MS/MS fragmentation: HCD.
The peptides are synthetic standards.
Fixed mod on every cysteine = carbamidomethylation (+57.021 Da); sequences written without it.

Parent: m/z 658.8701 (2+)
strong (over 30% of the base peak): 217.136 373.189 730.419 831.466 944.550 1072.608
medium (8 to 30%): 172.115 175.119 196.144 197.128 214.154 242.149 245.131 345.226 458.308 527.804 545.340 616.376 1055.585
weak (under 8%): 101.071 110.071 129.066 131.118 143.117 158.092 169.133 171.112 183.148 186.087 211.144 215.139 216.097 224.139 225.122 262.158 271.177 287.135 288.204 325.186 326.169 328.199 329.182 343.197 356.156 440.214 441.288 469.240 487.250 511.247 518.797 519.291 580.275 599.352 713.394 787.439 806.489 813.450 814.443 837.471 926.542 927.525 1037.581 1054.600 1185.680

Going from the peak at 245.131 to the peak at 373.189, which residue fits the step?
A residue mass of 128.059, that of glutamine (Q), matches the observed gap of 128.058.

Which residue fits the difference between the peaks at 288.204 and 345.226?
The difference is 57.022, which corresponds to glycine (G), residue mass 57.021.

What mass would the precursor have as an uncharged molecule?
The m/z less the proton mass (1.00728), all multiplied by 2, is 1315.726 Da.

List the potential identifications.
MLQITNASLGLR
Estimated confidence: almost certain

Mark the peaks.
175.119 = y1 +R, 288.204 = y2 +L, 345.226 = y3 +G, 458.308 = y4 +L, 545.340 = y5 +S, 616.376 = y6 +A, 730.419 = y7 +N, 831.466 = y8 +T, 944.550 = y9 +I, 1072.608 = y10 +Q, 245.131 = b2 +ML, 373.189 = b3 +Q, 158.092 = y1-NH3, 271.177 = y2-NH3, 328.199 = y3-NH3, 599.352 = y6-NH3, 713.394 = y7-NH3, 813.450 = y8-H2O, 814.443 = y8-NH3, 926.542 = y9-H2O, 927.525 = y9-NH3, 1054.600 = y10-H2O, 1055.585 = y10-NH3, 527.804 = y10-H2O^2, 217.136 = a2, 143.117 = int. LG-CO, 171.112 = int. LG, 186.087 = int. NA, 197.128 = int. IT-H2O, 214.154 = int. LQ-CO, 215.139 = int. IT, 216.097 = int. TN, 242.149 = int. LQ, 287.135 = int. TNA, 325.186 = int. QIT-H2O, 329.182 = int. ITN, 343.197 = int. QIT, 101.071 = immonium Q

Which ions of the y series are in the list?
y1, y2, y3, y4, y5, y6, y7, y8, y9 and y10.

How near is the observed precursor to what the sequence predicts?
Calculation gives m/z 658.8714, hence an error of -1.9 ppm.

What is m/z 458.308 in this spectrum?
The peak at m/z 458.308 belongs to y4, i.e. the last 4 residues (LGLR), charge 1+.